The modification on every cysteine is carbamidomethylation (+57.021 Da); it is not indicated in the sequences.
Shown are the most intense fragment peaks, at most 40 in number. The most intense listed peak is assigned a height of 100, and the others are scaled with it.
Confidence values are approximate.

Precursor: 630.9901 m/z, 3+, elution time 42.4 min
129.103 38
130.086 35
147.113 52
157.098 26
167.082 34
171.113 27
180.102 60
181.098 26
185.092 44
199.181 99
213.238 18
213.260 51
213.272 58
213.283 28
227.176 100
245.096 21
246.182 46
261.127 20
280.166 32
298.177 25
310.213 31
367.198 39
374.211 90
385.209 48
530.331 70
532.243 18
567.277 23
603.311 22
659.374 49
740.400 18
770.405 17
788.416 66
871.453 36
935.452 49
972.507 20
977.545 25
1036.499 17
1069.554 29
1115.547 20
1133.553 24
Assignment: ILM[Oxidation]PSLSPTM[Oxidation]EEGNIVK (prob. 0.99)
Modifications: oxidation on M3 and oxidation on M10 | Monoisotopic mass: 1889.9478 Da | Share of listed intensity explained: 76% | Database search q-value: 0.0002 | Protein: Pyruvate dehydrogenase protein X component, mitochondrial (PDHX, O00330) | Residues: 59-75 | Organism: Homo sapiens | Measured neutral mass: 1889.948 Da | Order not shown by the fragments: P4-S7, G13-I15
Peak labels: 129.10 is y1-18; 130.09 is y1-17; 147.11 is y1; 157.10 is internal-PS-28; 167.08 is internal-PS-18; 185.09 is internal-PS; 199.18 is a2; 227.18 is b2; 245.10 is internal-M[Oxidation]P; 246.18 is y2; 261.13 is internal-LM[Oxidation]; 280.17 is internal-PSL-18; 298.18 is internal-PSL; 310.21 is b3-64; 374.21 is b3; 385.21 is internal-PSLS; 530.33 is y5; 567.28 is y10^2+; 659.37 is y6; 740.40 is b7-18; 770.41 is y7-18; 788.42 is y7; 871.45 is y8-64; 935.45 is y8; 972.51 is y9-64; 1036.50 is y9; 1069.55 is y10-64; 1115.55 is y10-18; 1133.55 is y10

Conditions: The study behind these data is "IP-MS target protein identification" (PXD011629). The sample: material: SDS-PAGE gel band of immunoprecipitate; treatment: immunoprecipitation with monoclonal antibody; extract: antibody pull-down, in-gel digest. The proteins had been digested by trypsin. For these spectra the fragmentation method was HCD.